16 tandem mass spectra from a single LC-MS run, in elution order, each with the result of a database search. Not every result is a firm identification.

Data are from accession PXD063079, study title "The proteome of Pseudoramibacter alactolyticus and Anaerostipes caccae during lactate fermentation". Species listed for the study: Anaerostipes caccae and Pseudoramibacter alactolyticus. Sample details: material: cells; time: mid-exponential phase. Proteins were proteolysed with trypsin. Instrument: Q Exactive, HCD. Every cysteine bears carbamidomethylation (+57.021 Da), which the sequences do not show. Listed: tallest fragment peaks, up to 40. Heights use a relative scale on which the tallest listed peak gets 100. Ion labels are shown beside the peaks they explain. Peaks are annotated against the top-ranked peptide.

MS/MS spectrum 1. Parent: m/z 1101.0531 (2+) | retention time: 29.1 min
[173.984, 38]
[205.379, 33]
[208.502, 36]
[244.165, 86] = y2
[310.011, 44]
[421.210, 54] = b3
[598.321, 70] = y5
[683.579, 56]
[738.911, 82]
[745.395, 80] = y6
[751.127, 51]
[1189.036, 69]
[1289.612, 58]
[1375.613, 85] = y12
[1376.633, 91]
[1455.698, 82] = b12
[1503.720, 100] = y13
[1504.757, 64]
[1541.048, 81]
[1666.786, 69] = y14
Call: YKEIYKSELGEDFPQEPK with an M+1 precursor
Confidence in the match: highly likely
Bond coverage: 7 of 17
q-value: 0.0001
Protein's organism: Anaerostipes caccae

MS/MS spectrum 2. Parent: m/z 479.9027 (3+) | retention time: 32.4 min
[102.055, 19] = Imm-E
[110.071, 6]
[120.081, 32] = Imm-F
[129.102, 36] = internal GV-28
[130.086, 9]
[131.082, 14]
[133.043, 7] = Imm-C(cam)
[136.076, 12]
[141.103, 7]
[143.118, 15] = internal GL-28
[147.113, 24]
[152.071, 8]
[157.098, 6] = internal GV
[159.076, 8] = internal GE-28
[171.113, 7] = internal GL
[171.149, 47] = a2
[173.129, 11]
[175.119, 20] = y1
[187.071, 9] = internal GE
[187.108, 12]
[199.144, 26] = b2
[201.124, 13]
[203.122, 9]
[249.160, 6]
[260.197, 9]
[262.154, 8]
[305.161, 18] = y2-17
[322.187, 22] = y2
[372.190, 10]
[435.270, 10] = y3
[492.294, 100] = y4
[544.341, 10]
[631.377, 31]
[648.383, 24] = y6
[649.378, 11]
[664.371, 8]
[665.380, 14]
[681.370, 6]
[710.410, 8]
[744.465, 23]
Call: VVECDGEGVGLFR with an M+1 precursor
Confidence in the match: almost certain
Bond coverage: 6 of 12
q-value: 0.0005
Protein's organism: Anaerostipes caccae

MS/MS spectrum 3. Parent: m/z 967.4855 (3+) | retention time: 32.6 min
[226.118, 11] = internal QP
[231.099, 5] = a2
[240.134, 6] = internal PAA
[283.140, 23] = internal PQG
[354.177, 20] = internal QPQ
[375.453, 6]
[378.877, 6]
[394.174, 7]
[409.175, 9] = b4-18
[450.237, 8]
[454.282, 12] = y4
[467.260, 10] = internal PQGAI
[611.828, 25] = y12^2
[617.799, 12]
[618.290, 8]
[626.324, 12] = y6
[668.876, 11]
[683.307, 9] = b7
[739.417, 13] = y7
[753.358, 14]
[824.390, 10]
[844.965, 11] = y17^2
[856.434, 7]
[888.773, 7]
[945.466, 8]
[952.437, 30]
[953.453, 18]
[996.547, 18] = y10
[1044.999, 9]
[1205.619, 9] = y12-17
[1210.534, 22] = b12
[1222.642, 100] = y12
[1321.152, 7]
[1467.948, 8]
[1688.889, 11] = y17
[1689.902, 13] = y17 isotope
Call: EEPAAGQQAEAQPQGAIPEGTVLGDGHIK with an M+2 precursor
Confidence in the match: highly likely
Bond coverage: 7 of 28
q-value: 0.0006
Protein's organism: Anaerostipes caccae

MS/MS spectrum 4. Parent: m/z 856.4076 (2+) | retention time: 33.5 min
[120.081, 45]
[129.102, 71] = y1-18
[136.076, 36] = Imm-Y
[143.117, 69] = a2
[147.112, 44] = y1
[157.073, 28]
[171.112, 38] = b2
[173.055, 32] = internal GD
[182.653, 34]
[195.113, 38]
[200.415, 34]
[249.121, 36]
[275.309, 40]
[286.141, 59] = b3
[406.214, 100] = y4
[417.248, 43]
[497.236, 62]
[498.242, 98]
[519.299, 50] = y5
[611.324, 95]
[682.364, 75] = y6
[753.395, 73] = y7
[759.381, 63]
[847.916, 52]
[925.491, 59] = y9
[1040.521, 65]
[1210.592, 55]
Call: IGDEEQNTAAYLGAMK with an M+1 precursor
Confidence in the match: highly likely
Competing matches: IGDEEQN[+0.9840]TAAYLGAMK [less likely]
Bond coverage: 8 of 15
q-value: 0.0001
Protein's organism: Anaerostipes caccae

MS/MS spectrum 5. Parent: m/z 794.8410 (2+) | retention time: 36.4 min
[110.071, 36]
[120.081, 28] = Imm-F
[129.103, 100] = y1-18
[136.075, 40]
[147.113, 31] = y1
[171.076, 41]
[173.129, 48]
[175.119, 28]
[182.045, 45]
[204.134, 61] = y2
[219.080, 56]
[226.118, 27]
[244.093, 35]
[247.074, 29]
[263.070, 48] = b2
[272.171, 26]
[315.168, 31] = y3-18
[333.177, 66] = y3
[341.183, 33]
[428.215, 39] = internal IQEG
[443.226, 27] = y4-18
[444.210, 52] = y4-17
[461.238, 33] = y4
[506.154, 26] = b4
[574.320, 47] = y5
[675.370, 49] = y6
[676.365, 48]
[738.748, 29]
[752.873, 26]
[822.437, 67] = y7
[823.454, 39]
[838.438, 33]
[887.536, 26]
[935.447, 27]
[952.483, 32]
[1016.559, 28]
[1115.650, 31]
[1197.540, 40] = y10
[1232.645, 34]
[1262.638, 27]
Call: DM[+15.9949]QDMEFTIQEGK with an M+1 precursor
Confidence in the match: almost certain
Bond coverage: 10 of 12
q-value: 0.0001
Protein's organism: Anaerostipes caccae

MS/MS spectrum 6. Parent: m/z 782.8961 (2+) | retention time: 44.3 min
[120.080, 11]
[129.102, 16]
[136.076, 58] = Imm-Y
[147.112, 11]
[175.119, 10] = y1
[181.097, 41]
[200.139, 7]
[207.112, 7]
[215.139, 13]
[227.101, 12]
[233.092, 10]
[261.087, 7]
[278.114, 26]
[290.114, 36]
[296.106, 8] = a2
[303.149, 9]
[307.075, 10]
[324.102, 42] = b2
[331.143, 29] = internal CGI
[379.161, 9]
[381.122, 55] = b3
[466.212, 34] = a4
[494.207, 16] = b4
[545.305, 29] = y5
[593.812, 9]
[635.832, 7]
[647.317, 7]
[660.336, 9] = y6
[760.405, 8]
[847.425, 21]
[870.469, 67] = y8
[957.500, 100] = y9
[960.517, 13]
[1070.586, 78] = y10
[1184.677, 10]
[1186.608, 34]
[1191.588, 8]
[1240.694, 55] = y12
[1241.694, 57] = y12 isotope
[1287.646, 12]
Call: YCGIISPIDIAGER with an M+1 precursor
Confidence in the match: almost certain
Bond coverage: 8 of 13
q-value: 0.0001
Protein's organism: Anaerostipes caccae

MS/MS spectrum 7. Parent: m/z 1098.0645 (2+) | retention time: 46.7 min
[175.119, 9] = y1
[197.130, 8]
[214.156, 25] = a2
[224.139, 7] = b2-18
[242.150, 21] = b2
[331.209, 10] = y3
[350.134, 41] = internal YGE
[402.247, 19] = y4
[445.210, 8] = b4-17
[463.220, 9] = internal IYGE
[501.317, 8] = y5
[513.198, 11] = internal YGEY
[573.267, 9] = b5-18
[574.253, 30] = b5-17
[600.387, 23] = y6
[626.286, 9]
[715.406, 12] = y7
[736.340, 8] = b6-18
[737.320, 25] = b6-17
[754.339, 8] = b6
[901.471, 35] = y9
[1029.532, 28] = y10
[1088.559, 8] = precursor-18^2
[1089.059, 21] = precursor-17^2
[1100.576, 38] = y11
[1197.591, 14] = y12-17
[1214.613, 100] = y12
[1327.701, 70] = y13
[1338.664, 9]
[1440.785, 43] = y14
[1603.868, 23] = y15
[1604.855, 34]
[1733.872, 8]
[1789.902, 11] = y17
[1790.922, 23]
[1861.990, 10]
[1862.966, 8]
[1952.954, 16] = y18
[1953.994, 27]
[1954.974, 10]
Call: QIYGEYLINAQGEDVVAGVR with an M+1 precursor
Confidence in the match: almost certain
Bond coverage: 15 of 19
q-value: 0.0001
Protein's organism: Anaerostipes caccae

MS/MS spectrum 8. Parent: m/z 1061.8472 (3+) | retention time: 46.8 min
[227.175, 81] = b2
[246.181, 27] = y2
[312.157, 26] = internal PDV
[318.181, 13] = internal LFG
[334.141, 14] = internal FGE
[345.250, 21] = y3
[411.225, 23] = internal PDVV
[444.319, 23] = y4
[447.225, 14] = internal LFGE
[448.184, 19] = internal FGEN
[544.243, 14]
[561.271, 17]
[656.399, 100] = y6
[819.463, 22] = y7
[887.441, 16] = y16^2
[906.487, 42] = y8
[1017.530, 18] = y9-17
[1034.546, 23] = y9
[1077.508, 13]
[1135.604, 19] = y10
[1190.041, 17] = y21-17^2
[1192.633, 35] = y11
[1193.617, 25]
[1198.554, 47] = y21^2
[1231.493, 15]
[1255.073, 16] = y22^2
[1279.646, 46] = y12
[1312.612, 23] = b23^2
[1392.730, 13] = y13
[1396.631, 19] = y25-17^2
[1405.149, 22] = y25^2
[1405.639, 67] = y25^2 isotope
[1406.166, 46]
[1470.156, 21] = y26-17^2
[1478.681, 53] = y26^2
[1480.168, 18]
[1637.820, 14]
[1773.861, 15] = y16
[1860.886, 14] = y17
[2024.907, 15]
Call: ILFGENINEEYSHDELSGTQSYPDVVVK with an M+1 precursor
Confidence in the match: highly likely
Bond coverage: 18 of 27
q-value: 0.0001
Protein's organism: Anaerostipes caccae

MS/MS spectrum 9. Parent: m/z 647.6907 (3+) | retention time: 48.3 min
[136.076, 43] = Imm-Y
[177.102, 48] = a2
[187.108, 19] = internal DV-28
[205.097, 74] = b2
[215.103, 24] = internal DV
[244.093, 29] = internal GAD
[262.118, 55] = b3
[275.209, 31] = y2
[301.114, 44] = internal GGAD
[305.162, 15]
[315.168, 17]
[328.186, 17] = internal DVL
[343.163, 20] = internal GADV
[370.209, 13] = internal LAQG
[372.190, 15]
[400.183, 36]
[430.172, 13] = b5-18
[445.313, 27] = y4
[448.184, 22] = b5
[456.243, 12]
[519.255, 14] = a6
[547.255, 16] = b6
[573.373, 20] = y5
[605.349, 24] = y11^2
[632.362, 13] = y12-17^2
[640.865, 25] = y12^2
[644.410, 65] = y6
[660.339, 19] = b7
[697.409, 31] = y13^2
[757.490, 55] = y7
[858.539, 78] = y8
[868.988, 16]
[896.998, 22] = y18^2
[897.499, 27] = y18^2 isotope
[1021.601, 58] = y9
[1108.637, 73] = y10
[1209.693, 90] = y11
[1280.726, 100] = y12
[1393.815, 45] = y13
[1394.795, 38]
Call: FGGADVLATSYTLAQGIKK with an M+1 precursor
Confidence in the match: almost certain
Bond coverage: 15 of 18
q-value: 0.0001
Protein's organism: Anaerostipes caccae

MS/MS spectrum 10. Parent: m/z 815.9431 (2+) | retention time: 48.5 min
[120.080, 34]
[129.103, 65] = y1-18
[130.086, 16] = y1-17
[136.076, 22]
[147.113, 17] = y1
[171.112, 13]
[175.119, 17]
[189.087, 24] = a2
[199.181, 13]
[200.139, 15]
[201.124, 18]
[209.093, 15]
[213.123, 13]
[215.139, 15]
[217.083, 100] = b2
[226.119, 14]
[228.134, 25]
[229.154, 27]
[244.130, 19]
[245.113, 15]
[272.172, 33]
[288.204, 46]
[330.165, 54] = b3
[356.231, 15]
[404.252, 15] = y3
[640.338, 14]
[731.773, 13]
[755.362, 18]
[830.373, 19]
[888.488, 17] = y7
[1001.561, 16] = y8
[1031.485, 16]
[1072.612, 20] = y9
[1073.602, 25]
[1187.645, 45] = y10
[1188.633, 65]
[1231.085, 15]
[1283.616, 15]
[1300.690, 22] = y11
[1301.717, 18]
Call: SELIDALNQLEKEK with an M+1 precursor
Confidence in the match: almost certain
Bond coverage: 8 of 13
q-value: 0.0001
Protein's organism: Anaerostipes caccae

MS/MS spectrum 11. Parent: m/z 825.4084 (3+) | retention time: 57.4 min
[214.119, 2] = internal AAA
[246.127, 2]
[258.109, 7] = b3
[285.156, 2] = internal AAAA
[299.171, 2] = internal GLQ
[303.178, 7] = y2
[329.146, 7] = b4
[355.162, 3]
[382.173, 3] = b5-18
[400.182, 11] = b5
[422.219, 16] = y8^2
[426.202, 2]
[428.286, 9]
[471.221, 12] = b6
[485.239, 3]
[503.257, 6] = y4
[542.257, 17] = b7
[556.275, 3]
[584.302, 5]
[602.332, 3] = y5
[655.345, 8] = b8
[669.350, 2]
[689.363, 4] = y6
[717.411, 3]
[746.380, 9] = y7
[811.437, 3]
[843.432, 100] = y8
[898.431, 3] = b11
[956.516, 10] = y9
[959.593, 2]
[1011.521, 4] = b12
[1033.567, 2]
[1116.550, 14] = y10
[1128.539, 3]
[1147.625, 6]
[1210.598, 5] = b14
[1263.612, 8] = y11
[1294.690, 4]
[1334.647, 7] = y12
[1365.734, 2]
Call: AADAAAAIGEGLQAFCIPGSVAEQR with an M+1 precursor
Confidence in the match: highly likely
Competing matches: AADAAAAIGEGLQ[+0.9840]AFCIPGSVAEQR [less likely]
Bond coverage: 18 of 24
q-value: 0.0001
Protein's organism: Anaerostipes caccae

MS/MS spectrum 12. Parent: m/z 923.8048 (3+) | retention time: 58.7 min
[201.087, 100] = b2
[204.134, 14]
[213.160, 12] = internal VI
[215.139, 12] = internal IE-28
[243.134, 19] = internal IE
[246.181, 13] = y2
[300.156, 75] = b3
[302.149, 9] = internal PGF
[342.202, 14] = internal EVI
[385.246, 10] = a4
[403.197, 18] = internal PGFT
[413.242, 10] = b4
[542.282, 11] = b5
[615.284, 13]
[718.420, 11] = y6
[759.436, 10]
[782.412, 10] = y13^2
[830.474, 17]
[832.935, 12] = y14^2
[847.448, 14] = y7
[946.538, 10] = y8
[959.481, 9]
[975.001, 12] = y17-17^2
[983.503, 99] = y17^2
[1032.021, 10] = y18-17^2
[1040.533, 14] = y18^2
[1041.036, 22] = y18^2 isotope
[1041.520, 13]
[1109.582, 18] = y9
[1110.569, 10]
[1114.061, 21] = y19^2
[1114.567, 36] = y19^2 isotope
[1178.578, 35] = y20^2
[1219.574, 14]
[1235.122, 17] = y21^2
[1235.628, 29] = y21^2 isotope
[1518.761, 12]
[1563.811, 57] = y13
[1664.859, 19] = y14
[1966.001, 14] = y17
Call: AEVIEFNPGFTPDNKYVEIMEVVK with an M+1 precursor
Confidence in the match: almost certain
Bond coverage: 13 of 23
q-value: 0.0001
Protein's organism: Anaerostipes caccae

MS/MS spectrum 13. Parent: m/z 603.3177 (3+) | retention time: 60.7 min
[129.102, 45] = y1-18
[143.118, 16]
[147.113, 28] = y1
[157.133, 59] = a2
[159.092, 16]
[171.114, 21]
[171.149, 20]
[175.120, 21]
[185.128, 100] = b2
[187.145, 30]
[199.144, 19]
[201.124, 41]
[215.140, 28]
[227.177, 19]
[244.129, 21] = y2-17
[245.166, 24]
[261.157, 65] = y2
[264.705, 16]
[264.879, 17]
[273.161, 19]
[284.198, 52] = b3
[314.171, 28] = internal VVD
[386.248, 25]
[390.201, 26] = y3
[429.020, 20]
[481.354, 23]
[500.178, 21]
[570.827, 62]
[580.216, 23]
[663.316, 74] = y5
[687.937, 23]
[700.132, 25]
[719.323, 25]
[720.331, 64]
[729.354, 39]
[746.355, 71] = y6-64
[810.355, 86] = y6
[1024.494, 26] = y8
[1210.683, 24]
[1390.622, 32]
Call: LAVVDLTATIM[+15.9949]CLENK with an M+1 precursor
Confidence in the match: almost certain
Bond coverage: 8 of 15
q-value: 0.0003
Protein's organism: Anaerostipes caccae

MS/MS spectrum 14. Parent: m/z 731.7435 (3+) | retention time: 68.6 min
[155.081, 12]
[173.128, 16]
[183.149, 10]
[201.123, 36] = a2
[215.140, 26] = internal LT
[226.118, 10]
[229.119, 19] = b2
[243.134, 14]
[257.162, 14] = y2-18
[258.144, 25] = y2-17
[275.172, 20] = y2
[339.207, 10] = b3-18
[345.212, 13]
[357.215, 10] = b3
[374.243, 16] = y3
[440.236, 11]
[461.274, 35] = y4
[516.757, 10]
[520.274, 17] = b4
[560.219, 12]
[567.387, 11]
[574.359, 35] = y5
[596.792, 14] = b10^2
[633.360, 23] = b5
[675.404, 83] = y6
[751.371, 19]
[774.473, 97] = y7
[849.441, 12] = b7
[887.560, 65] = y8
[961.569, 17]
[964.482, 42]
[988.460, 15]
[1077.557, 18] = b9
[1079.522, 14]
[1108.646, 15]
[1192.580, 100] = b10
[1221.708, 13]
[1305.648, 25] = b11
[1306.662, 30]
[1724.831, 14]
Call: LDKYLTDDIDIIVTLSVQK with an M+1 precursor
Confidence in the match: almost certain
Bond coverage: 14 of 18
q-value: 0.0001
Protein's organism: Anaerostipes caccae

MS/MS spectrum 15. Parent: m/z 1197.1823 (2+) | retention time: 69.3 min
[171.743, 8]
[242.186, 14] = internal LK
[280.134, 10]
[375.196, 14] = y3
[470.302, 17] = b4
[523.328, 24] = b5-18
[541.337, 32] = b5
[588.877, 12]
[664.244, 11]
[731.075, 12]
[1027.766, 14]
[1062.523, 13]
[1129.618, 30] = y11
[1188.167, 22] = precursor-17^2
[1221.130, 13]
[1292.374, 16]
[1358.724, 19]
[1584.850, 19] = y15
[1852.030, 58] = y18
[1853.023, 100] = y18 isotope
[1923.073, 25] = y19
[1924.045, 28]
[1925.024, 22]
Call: EVLKAPVAQVLDGGLSVIIDEAR with an M+1 precursor
Confidence in the match: about even

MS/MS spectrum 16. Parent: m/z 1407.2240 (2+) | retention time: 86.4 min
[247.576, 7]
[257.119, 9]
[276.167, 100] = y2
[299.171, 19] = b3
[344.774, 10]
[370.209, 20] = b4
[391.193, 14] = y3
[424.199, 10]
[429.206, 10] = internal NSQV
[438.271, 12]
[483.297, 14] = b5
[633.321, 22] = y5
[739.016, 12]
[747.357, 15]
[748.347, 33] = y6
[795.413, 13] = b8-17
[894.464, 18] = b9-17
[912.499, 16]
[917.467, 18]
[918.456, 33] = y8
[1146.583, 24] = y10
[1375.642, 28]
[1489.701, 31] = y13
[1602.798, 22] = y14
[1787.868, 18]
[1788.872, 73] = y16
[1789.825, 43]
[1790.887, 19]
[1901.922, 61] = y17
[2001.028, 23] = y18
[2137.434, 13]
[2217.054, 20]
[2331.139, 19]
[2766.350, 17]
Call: ALNALNSQVLGEIDEVLDAVDLEN[+0.9840]TR with an M+1 precursor
Confidence in the match: highly likely
Bond coverage: 14 of 25
Protein's organism: Anaerostipes caccae